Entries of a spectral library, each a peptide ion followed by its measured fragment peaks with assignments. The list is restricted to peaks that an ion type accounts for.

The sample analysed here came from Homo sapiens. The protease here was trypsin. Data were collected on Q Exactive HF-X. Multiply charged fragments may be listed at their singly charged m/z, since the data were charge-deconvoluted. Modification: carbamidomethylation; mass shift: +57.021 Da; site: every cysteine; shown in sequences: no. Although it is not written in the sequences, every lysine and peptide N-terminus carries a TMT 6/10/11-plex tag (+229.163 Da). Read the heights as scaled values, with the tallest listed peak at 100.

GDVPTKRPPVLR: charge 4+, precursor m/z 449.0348
112.087:6 imm(R-NH3)|158.092:4 y1-NH3
175.119:23 y1|230.170:28 intact tag
242.666:2 y4^2|271.176:2 y2-NH3
294.182:2 int. PPV|402.218:44 b2
473.292:3 a3|484.324:11 y4
501.287:12 b3|528.826:2 b6^2
540.340:3 b11^3|564.349:2 y5-NH3
581.377:28 y5|712.467:1 int. PTKR
720.451:2 y6-NH3|1077.712:6 y7-NH3
1178.756:4 y8-NH3|1184.753:5 a7
1195.717:2 b7-NH3|1212.748:7 b7
1275.810:19 y9-NH3|1292.835:8 y9
1391.905:63 y10|1477.926:17 a10
1505.920:7 b10|1793.118:100 p
ID confidence: 99%

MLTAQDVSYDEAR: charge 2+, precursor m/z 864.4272
101.071:3 imm(Q)|112.087:7 imm(R-NH3)
136.076:14 imm(Y)|157.108:3 y1-H2O
158.093:17 y1-NH3|175.119:58 y1
187.108:5 int. VS|200.103:3 int. AQ
201.087:2 int. EA|223.108:3 int. SY-CO
229.130:11 y2-NH3|230.170:100 intact tag
244.093:3 int. QD|245.077:5 int. DE
246.156:64 y2|251.102:3 int. SY
279.097:2 int. YD|315.130:5 int. AQD
333.216:32 a1|357.188:7 y3-H2O
361.211:77 b1|366.129:8 int. SYD
375.199:89 y3|408.140:3 int. YDE
416.177:3 int. TAQD|446.302:13 a2
473.199:9 y4-NH3|474.295:48 b2
490.225:5 y4|495.172:2 int. SYDE
547.349:4 a3|557.332:5 b3-H2O
575.343:38 b3|618.385:3 a4
628.371:6 b4-H2O|646.380:21 b4
653.289:4 y5|740.320:11 y6
746.446:4 a5|774.439:15 b5
821.377:2 y7-H2O|839.390:75 y7
872.442:3 b6-NH3|889.465:40 b6
890.469:42 b6 iso1|954.416:11 y8
988.536:7 b7|1057.555:8 b8-H2O
1075.567:13 b8|1082.477:10 y9
1254.559:33 y11
ID confidence: 99%

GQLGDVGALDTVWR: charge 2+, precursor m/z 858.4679
101.071:10 imm(Q)|158.092:6 y1-NH3
159.092:13 imm(W)|175.119:34 y1
230.170:100 intact tag|287.191:9 b1
344.172:11 y2-NH3|361.199:4 y2
387.255:7 a2|415.250:19 b2
500.340:6 a3|528.334:7 b3
561.314:42 y4|700.383:28 b5
799.453:8 b6|856.474:8 b7
899.515:3 a8|927.508:6 b8
1155.620:14 b10|1188.601:10 y11
1301.684:4 y12
ID confidence: 99%